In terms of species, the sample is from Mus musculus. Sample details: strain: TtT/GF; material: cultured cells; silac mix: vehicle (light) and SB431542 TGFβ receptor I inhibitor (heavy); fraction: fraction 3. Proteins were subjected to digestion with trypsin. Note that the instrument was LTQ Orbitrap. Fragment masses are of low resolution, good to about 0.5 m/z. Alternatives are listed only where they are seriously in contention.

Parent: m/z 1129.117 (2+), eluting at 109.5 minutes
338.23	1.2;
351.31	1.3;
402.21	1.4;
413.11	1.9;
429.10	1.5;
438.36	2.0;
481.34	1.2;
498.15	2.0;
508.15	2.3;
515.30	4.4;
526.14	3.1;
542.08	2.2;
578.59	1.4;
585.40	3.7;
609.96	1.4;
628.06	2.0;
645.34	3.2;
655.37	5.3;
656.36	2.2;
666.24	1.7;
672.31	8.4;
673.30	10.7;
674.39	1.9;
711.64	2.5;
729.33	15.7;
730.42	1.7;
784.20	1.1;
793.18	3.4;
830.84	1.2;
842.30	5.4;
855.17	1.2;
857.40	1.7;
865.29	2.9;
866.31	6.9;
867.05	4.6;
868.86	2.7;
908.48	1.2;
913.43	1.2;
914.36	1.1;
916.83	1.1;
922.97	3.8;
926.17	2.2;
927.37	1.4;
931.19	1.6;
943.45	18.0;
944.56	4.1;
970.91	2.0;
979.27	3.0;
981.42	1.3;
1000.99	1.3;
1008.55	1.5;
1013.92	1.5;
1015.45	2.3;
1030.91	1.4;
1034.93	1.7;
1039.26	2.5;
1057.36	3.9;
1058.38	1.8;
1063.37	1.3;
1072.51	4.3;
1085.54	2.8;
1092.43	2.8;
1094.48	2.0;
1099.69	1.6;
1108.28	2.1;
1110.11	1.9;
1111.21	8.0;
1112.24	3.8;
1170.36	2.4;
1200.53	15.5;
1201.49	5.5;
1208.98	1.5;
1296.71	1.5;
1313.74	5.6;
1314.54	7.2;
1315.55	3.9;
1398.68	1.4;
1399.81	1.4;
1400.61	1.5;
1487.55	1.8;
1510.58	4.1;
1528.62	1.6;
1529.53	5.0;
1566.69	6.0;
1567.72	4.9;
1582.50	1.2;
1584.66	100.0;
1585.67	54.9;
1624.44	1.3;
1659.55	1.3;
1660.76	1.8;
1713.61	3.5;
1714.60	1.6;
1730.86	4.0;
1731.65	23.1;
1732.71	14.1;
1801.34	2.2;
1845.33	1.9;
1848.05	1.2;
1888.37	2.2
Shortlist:
#1 LGELLFPSSLAGETLGSFSGLR[Label:13C(6)] | 0.99
Modified residues: a heavy SILAC label on R22
Monoisotopic mass: 2256.2097 Da
Intensity explained: 58%
Bond coverage: 12 of 21
Protein: Nuclear pore complex protein Nup214 (Nup214, Q80U93)
Taxon: Mus musculus
Peak labels: 438.36: y4, 498.15: a5, 508.15: b5-H2O, 526.14: b5, 585.40: y5, 645.34: a6, 672.31: y6, 673.30: b6, 674.39: b6+i, 729.33: y7, 730.42: y7+i, 842.30: y8, 866.31: y17²⁺, 922.97: y18²⁺, 943.45: y9, 1057.36: b10, 1058.38: b10+i, 1072.51: y10, 1200.53: y12, 1201.49: y12+i, 1313.74: y13, 1314.54: b13, 1315.55: b13+i, 1510.58: b15-H2O, 1566.69: y16-H2O, 1584.66: y16, 1731.65: y17, 1732.71: y17+i